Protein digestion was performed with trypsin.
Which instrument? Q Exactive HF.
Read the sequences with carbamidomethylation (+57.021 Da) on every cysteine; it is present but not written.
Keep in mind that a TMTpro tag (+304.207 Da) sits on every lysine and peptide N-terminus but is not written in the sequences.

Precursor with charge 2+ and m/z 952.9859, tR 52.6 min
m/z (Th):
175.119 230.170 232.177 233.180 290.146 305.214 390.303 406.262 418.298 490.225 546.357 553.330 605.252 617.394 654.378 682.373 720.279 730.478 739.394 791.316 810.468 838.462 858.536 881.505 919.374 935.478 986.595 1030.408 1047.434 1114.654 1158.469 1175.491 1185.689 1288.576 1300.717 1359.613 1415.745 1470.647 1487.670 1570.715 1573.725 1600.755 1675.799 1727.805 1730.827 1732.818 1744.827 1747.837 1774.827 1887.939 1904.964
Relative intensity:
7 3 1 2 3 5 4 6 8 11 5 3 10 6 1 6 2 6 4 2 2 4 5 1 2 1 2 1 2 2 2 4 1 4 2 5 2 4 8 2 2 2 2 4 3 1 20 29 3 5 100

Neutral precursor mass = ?
Neutral mass: 1903.957 Da; formula: (m/z − 1.00728) × 2.

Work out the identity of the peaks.
175.119,y1
290.146,y2
305.214,tag ion
390.303,a1
418.298,b1
490.225,y4
546.357,b2
605.252,y5
617.394,b3
720.279,y6
730.478,b4
791.316,y7
858.536,b5
919.374,y8
986.595,b6
1030.408,y9-NH3
1047.434,y9
1114.654,b7
1158.469,y10-NH3
1175.491,y10
1185.689,b8
1288.576,y11
1300.717,b9
1359.613,y12
1415.745,b10
1470.647,y13-NH3
1487.670,y13
1904.964,prec

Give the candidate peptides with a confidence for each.
* IQALQQQADDAEDR	0.99

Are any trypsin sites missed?
No missed sites.

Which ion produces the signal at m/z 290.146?
What appears at m/z 290.146 is y2, namely the last 2 residues (DR), charge 1+.